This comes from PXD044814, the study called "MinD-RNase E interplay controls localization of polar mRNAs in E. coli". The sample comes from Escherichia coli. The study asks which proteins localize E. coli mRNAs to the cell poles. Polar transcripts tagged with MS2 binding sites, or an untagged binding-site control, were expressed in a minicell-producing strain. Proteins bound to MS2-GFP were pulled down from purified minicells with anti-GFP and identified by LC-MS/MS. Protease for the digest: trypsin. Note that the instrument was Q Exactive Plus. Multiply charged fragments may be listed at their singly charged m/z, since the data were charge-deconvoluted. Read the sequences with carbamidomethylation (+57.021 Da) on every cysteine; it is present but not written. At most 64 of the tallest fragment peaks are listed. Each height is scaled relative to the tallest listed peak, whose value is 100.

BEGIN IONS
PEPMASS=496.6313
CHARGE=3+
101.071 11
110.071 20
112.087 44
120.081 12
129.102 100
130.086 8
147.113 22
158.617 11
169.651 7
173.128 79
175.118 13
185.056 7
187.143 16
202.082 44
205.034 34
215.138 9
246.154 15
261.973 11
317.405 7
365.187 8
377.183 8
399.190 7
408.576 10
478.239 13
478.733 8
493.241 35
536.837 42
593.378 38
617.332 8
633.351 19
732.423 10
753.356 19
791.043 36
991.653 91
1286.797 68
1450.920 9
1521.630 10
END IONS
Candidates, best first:
1) SNTIVLKVAKDATK	very likely, 90%
Chemical formula: C65H118N18O21
Calculated mass: 1486.8719 Da
Precursor mass error: +0.1 ppm
Share of listed intensity explained: 40%
Bond coverage: 6 of 13
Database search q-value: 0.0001
Protein's organism: Escherichia coli
Neutral mass: 1486.872 Da
Order not shown by the fragments: S1-N2, V5-K7, A9-T13
Peak annotations:
  147.113 y1
  633.351 y6
  732.423 y7
  536.837 y10 2+
  593.378 y11 2+
  1286.797 y12
  202.082 b2
  129.102 y1-H2O
  130.086 y1-NH3
  185.056 b2-NH3
  399.190 b4-NH3